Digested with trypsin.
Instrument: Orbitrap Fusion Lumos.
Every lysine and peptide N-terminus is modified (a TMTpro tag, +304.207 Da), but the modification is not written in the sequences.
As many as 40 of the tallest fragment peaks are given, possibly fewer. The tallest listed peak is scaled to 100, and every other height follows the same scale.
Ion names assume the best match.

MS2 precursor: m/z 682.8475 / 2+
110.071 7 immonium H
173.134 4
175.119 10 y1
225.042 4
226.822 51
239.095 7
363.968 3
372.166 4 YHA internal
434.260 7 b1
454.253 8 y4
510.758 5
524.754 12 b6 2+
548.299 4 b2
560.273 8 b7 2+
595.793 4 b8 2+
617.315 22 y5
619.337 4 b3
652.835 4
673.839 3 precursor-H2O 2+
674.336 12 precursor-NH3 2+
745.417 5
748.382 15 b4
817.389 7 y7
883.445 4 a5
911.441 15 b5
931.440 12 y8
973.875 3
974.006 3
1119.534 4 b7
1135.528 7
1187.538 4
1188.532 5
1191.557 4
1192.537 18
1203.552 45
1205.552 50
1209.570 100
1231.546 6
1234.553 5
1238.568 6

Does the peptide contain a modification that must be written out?
No modification to report.

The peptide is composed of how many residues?
It has 9 residues.

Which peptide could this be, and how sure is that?
ENAEYHAAR
P(correct): 99%
Lower-ranked matches: none

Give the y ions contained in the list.
y1, y4, y5, y7 and y8.

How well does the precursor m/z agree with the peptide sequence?
Referenced to the computed m/z of 682.8475, the error is -0.1 ppm.